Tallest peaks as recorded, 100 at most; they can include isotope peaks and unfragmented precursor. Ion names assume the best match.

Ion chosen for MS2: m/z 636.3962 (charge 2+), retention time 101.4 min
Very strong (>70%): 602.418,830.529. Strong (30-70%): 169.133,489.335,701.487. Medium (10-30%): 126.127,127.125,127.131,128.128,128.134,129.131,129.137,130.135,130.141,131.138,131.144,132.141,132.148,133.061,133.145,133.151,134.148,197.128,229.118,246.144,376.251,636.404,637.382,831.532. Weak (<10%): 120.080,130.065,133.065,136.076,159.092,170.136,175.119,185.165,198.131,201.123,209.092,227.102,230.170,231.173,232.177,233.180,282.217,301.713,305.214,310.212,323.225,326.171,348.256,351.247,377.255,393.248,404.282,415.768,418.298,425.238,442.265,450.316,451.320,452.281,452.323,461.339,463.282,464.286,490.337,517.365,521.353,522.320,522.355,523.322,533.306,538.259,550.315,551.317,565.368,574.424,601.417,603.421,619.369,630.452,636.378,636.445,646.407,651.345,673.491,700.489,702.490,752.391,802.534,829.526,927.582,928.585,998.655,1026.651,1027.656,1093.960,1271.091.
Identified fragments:
* 246.144 = y2 +IN
* 442.265 = y4 +PV
* 376.251 = b1 +(tmtpro)-A
* 489.335 = b2 +L
* 602.418 = b3 +L
* 701.487 = b4 +V
* 830.529 = b5 +E
* 927.582 = b6 +P
* 1026.651 = b7 +V
* 229.118 = y2-NH3
* 425.238 = y4-NH3
* 348.256 = a1
* 461.339 = a2
* 574.424 = a3
* 673.491 = a4
* 802.534 = a5
* 998.655 = a7
* 169.133 = int(PV-CO)
* 197.128 = int(PV)
* 209.092 = int(EP-H2O)
* 227.102 = int(EP)
* 310.212 = int(PVI)
* 326.171 = int(VEP)
* 305.214 = intact tag
* 126.127 = reporter ion
* 127.125 = reporter ion
* 127.131 = reporter ion
* 128.128 = reporter ion
* 128.134 = reporter ion
* 129.131 = reporter ion
* 129.137 = reporter ion
* 130.135 = reporter ion
* 130.141 = reporter ion
* 131.138 = reporter ion
* 131.144 = reporter ion
* 132.141 = reporter ion
* 132.148 = reporter ion
* 133.145 = reporter ion
* 133.151 = reporter ion
* 134.148 = reporter ion
* 170.136 = int(PV-CO) iso1
* 198.131 = int(PV) iso1
* 377.255 = b1 iso1
* 490.337 = b2 iso1
* 603.421 = b3 iso1
* 702.490 = b4 iso1
* 831.532 = b5 iso1
* 928.585 = b6 iso1
* 1027.656 = b7 iso1
Possible sequences:
1. (tmtpro)-ALLVEPVIN (near certain)
Formula: C53[13C]7H103N11[15N]2O16
Monoisotopic mass: 1270.7821 Da
Precursor error: -3.4 ppm
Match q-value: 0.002
Species: Homo sapiens
Precursor neutral mass: 1270.778 Da

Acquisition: Sample organism: Homo sapiens. Digested with trypsin. Instrument and fragmentation method: Orbitrap Exploris 480, HCD.